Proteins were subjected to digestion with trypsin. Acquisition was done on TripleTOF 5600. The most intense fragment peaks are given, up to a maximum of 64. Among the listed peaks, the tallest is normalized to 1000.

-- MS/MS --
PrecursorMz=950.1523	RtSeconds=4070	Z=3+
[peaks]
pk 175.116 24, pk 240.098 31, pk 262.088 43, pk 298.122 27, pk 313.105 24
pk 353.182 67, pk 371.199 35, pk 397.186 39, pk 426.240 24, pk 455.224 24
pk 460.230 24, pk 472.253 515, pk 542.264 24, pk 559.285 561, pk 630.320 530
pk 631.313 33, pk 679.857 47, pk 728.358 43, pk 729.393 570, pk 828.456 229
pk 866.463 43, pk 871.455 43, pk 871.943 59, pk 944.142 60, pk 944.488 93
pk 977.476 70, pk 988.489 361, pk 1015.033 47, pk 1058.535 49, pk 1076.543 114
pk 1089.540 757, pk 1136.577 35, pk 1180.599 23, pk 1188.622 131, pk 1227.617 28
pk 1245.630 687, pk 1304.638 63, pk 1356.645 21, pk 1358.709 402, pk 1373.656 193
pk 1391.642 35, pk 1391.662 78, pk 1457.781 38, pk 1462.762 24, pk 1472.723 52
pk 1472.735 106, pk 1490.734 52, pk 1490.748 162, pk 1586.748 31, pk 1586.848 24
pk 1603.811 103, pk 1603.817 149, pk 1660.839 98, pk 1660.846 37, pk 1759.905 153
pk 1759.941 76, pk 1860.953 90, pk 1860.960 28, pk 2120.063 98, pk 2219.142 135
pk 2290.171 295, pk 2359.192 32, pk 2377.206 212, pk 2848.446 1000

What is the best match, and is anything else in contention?
EQILNHGGQVNNSVLGVTC[Carbamidomethyl]VVASPAER, secure

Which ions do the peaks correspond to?
175.116 (y1) | 472.253 (y4) | 559.285 (y5) | 630.320 (y6) | 729.393 (y7) | 828.456 (y8) | 988.489 (y9) | 1089.540 (y10) | 1188.622 (y11) | 1245.630 (y12) | 1358.709 (y13) | 679.857 (y13²⁺) | 1457.781 (y14) | 371.199 (b3) | 977.476 (b9) | 1076.543 (b10) | 1304.638 (b12) | 1391.662 (b13) | 1490.734 (b14) | 1603.817 (b15) | 1660.839 (b16) | 1759.905 (b17) | 1860.953 (b18) | 2120.063 (b20) | 2219.142 (b21) | 2290.171 (b22) | 2377.206 (b23) | 455.224 (y4-NH3) | 542.264 (y5-NH3) | 1227.617 (y12-H2O) | 240.098 (b2-H2O) | 353.182 (b3-H2O) | 1058.535 (b10-H2O) | 1373.656 (b13-H2O) | 1472.723 (b14-H2O) | 871.455 (b17-H2O²⁺) | 871.943 (b17-NH3²⁺) | 1136.577 (b22-H2O²⁺) | 2359.192 (b23-H2O) | 1180.599 (b23-NH3²⁺) | 944.142 (p-H2O³⁺) | 944.488 (p-NH3³⁺) | 2848.446 (p) | 262.088 (internal-TC[Carbamidomethyl])

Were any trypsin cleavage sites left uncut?
Zero.

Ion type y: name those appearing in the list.
y1, y4, y5, y6, y7, y8, y9, y10, y11, y12, y13 and y14.